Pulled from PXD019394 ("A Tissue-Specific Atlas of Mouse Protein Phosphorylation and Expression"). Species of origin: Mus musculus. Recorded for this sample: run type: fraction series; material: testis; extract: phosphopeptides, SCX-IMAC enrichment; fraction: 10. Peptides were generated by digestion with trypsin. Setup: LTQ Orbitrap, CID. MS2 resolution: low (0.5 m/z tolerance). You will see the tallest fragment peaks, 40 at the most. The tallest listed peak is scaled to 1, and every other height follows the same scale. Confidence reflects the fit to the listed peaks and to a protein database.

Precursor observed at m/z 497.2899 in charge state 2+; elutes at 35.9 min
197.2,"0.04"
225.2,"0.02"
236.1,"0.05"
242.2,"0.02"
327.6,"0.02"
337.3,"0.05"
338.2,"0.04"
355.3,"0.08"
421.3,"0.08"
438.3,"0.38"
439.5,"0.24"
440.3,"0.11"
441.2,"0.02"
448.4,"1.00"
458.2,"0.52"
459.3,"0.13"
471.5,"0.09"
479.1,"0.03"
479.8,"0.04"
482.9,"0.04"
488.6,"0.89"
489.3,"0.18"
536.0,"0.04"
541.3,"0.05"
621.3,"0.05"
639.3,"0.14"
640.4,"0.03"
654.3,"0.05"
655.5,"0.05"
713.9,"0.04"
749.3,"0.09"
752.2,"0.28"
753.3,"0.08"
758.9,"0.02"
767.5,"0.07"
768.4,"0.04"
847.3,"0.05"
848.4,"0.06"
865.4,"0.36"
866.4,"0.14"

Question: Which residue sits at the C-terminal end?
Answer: Lysine, symbol K.

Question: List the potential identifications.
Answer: KILT[Phospho]PTLK [98%]

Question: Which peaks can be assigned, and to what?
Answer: 458.2 -> y4, 639.3 -> y5, 752.2 -> y6, 865.4 -> y7, 355.3 -> b3, 541.3 -> y5-H3PO4, 621.3 -> y5-H2O, 654.3 -> y6-H3PO4, 327.6 -> y6-H3PO4 2+, 767.5 -> y7-H3PO4, 848.4 -> y7-NH3, 337.3 -> b3-H2O, 438.3 -> b4-H3PO4, 749.3 -> b7-H3PO4, 448.4 -> precursor-H3PO4 2+, 488.6 -> precursor-H2O 2+, 459.3 -> y4 isotope, 640.4 -> y5 isotope, 753.3 -> y6 isotope, 768.4 -> y7-H3PO4 isotope, 866.4 -> y7 isotope